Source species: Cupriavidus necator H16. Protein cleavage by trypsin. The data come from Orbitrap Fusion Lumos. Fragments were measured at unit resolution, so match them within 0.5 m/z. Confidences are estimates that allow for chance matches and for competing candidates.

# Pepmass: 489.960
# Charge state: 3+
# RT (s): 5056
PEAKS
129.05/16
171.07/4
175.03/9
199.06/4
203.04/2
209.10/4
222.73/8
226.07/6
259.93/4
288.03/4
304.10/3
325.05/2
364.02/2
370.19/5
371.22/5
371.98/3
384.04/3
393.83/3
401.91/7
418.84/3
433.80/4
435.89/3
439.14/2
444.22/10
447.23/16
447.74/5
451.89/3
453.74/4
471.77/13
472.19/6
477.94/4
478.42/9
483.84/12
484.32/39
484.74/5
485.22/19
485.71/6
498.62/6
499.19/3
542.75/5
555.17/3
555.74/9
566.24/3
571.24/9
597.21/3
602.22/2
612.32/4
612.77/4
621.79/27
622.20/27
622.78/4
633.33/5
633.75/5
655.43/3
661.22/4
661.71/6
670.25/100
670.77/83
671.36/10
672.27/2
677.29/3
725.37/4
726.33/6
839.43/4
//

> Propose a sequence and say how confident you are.
KPTGDILAIDRIR, 0.99

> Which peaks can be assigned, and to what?
175.03: y1; 226.07: b2; 288.03: y2; 384.04: b4; 444.22: y3; 447.23: y12³⁺ or b9-NH3²⁺; 484.32: prec-H2O³⁺; 499.19: b5; 542.75: y9²⁺; 571.24: y10²⁺; 612.32: b6; 622.20: y11²⁺; 670.25: y12²⁺; 725.37: b7

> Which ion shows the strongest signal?
The ion y12²⁺ accounts for m/z 670.25: the last 12 residues (PTGDILAIDRIR), charge 2+.

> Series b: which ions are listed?
b2, b4, b5, b6 and b7.

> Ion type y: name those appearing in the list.
y1, y2, y3, y9, y10, y11 and y12.

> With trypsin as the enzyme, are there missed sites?
1, after R11.